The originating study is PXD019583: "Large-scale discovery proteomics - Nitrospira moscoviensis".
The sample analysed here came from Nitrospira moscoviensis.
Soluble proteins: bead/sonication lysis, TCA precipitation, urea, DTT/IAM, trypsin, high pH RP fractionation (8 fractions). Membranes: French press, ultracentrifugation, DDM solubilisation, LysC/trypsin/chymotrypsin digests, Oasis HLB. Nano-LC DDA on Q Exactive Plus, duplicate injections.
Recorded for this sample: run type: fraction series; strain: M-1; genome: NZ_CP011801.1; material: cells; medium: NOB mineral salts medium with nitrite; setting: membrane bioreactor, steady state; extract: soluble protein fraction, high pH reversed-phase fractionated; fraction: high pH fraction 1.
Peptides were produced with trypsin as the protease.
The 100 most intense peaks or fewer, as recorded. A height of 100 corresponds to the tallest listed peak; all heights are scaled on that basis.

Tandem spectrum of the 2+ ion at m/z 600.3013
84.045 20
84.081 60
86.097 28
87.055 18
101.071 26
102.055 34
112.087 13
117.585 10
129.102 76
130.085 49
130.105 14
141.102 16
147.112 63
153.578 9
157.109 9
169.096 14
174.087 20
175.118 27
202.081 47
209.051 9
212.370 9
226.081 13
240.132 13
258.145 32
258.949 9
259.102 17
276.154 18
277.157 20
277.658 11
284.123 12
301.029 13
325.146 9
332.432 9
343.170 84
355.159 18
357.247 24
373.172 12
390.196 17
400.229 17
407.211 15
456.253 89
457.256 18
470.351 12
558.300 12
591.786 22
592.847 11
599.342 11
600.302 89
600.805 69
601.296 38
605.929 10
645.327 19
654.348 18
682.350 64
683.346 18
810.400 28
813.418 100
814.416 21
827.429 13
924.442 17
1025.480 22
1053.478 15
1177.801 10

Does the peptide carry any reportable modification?
No, none to report.

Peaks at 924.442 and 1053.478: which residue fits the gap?
The observed gap, 129.036, agrees with the residue mass of glutamate (E), 129.043.

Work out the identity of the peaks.
147.112	y1 +K
276.154	y2 +E
390.196	y3 +N
343.170	b3 +RAD
456.253	b4 +L
277.157	b5 2+ +P
682.350	b6 +E
810.400	b7 +Q
924.442	b8 +N
1053.478	b9 +E
129.102	y1-H2O
130.085	y1-NH3
258.145	y2-H2O
373.172	y3-NH3
1025.480	y9-H2O
654.348	a6
591.786	prec-NH3 2+
600.302	prec 2+
355.159	int. PEQ
84.045	immonium E-H2O
84.081	immonium K-NH3
86.097	immonium L/I
87.055	immonium N
101.071	immonium Q
102.055	immonium E
112.087	immonium R-NH3
130.105	y1-H2O isotope
277.658	b5 2+ isotope
457.256	b4 isotope
600.805	prec 2+ isotope

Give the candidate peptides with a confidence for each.
RADLPEQNEK
ID confidence: 99%

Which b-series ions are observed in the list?
b3, b4, b5, b6, b7, b8 and b9.

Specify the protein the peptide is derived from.
Protein HflC (hflC, A0A0K2GHW4), residues 170 to 179.